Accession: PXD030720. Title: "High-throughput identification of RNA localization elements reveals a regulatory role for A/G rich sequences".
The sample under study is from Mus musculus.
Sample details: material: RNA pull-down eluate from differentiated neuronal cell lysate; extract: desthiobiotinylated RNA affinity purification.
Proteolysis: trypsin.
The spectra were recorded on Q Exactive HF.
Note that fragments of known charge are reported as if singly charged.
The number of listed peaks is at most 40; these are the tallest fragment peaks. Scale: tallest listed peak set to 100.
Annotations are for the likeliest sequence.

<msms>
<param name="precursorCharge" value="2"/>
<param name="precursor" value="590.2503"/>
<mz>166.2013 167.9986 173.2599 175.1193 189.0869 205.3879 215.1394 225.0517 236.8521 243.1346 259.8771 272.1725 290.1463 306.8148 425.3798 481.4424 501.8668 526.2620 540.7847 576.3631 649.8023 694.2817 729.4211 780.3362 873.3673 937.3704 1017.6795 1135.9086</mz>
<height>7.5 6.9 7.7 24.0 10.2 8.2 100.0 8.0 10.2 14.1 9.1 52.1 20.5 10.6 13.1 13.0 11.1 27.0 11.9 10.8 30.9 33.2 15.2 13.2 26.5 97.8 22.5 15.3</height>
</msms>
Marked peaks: y1 = 175.1193; a2 = 215.1394; b2 = 243.1346; y2 = 290.1463; y5 = 694.2817; y7-CH4SO = 873.3673; y7 = 937.3704
Ranking: {"LEDQM[Oxidation]QEDR": 0.99}
Modified residues: oxidation on M5; Molecular formula: C45H74N14O21S; Precursor mass error: -1.1 ppm; Backbone bonds with an ion: 4 of 8; Organism: Mus musculus; Precursor neutral mass: 1178.486 Da; Order not shown by the fragments: L1-E2, D3-Q4, M5-E7